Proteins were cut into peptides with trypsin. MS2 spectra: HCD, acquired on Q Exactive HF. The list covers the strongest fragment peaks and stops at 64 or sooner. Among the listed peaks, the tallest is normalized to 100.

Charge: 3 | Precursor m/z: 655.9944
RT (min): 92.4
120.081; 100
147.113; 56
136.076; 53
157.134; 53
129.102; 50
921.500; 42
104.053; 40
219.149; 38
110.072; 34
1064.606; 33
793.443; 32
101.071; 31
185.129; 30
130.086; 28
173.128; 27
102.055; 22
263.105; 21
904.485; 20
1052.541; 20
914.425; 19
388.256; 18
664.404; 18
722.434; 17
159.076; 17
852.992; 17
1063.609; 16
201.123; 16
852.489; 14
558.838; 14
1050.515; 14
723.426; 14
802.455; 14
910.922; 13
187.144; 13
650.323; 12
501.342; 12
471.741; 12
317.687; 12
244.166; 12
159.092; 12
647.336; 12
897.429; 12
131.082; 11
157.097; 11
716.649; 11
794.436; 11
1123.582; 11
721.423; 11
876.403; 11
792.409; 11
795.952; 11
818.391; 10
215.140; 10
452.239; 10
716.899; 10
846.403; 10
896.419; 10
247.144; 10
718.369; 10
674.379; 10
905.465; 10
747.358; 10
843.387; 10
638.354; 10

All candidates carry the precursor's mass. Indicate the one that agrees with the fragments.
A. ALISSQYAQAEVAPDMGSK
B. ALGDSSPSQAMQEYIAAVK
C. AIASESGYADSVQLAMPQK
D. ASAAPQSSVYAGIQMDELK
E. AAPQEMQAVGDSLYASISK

Answer: B

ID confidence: 99%
Peak annotations:
147.11  y1
388.26  y4
501.34  y5
664.40  y6
793.44  y7
921.50  y8
1052.54  y9
1123.58  y10
718.37  y13 2+
185.13  b2
843.39  b9
914.43  b10
129.10  y1-H2O
130.09  y1-NH3
904.49  y8-NH3
896.42  b10-H2O
157.13  a2
650.32  precursor-NH3 3+
101.07  Imm-Q
102.06  Imm-E
104.05  Imm-M
136.08  Imm-Y